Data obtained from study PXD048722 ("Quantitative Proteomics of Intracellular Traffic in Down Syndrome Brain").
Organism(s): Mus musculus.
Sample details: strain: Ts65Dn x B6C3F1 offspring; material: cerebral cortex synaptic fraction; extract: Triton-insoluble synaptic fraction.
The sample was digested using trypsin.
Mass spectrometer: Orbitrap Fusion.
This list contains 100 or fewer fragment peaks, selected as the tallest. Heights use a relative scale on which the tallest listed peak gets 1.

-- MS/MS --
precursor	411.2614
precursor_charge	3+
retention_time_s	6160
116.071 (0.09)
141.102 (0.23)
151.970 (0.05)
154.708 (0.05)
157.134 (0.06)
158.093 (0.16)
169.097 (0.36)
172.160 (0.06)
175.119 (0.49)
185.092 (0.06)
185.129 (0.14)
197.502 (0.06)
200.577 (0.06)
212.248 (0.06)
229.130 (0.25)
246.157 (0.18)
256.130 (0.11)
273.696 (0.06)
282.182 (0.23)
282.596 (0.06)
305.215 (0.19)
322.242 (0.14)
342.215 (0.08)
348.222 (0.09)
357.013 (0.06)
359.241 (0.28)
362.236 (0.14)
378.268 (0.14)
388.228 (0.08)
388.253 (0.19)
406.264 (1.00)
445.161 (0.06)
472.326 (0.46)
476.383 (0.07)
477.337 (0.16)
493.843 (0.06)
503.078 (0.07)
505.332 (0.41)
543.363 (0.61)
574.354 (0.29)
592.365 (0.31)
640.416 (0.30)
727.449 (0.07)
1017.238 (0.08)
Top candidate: [TMTpro]-TVSPALIAR, probability 99%
Chemical formula: C49[13C]7H99N13[15N]2O15
Monoisotopic mass: 1230.7621 Da
Share of listed intensity explained: 80%
Bond coverage: 8 of 8
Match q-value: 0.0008
Annotated peaks:
y(1)	175.119
y(2)	246.157
y(3)	359.241
y(4)	472.326
y(5)	543.363
y(6)	640.416
y(7)	727.449
b(1)	406.264
b(2)	505.332
b(3)	592.365
y(1)-NH3	158.093
y(2)-NH3	229.130
y(3)-NH3	342.215
b(3)-H2O	574.354
a(1)	378.268
a(2)	477.337
int PA-CO	141.102
int AL-CO	157.134
int PA	169.097
int SP	185.092
int AL	185.129
int SPA	256.130
int PAL	282.182
intact tag	305.215